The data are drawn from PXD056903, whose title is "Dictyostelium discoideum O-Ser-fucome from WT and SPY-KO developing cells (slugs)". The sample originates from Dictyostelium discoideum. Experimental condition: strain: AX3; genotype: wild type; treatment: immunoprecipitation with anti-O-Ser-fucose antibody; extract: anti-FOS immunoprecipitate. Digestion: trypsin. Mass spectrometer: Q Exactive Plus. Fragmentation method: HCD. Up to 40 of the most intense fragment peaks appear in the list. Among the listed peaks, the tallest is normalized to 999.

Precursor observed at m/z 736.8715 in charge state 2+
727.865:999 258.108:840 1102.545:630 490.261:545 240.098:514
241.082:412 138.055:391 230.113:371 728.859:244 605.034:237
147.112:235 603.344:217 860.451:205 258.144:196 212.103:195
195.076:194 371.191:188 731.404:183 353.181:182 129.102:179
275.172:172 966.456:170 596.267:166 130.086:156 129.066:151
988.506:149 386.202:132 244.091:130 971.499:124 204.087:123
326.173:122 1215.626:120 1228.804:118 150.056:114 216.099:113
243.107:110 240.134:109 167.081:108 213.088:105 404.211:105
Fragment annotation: prec-H2O²⁺ (727.865), b2 (258.108), y9 (1102.545), y4 (490.261), b2-H2O (240.098), b2-NH3 (241.082), a2 (230.113), y1 (147.112), y5 (603.344), y7 (860.451), y2-NH3 (258.144), b3 (371.191), y6 (731.404), b3-H2O (353.181), y1-H2O (129.102), y2 (275.172), b8-NH3 (966.456), b5-NH3 (596.267), y1-NH3 (130.086), y8 (988.506), y3-NH3 (386.202), y10 (1215.626), internal-SQ (216.099), internal-NQ (243.107)
Best match: QEINQEQLSQQK
P(correct): 0.99
PTMs: none; Calculated monoisotopic mass: 1471.7267 Da; Mass error: +1.2 ppm; Explained intensity: 74%; Protein: Uncharacterized protein (DDB_G0274265, Q86AU2); Neutral mass: 1471.728 Da